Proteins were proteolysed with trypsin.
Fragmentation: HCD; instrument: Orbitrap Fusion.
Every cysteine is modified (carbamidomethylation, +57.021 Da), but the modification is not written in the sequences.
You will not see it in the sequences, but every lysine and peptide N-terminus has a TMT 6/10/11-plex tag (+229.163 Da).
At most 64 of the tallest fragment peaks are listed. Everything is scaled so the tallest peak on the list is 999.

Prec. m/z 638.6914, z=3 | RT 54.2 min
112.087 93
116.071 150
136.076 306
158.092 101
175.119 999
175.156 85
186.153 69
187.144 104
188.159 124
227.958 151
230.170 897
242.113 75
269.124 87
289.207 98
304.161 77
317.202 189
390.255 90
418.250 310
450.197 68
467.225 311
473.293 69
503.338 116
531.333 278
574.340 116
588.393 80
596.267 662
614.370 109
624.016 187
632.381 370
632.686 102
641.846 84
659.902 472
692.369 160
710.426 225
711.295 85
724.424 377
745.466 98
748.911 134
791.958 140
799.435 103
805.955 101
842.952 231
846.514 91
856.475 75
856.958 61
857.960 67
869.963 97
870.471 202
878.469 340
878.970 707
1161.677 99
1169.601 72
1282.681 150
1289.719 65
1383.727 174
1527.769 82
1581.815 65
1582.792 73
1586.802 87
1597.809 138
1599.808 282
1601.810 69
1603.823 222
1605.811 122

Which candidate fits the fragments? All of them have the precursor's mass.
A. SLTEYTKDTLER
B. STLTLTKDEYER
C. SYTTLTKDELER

Choice B, STLTLTKDEYER. Matched b and y ions by option: 9 for A, 22 for B and 6 for C.

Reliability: secure, 99%
Annotated peaks: y1+ +R = 175.119; y2+ +E = 304.161; y3+ +Y = 467.225; y4+ +E = 596.267; y5+ +D = 711.295; y7+ +TK = 1169.601; y8+ +L = 1282.681; y8++ = 641.846; y9+ +T = 1383.727; y9++ = 692.369; y10++ +L = 748.911; y11++ +T = 799.435; b1+ +S = 317.202; b2+ +T = 418.250; b3+ +L = 531.333; b4+ +T = 632.381; b5+ +L = 745.466; b6+ +T = 846.514; b8++ +KD = 659.902; b9++ +E = 724.424; b10++ +Y = 805.955; b11++ +E = 870.471; y1-NH3+ = 158.092; y3-NH3+ = 450.197; b4-H2O+ = 614.370; a1+ = 289.207; a2+ = 390.255; a3+ = 503.338; parent-H2O+++ = 632.686; int(KD) = 473.293; int(TKD) = 574.340; R-NH3 immonium = 112.087; Y immonium = 136.076; tag ion = 230.170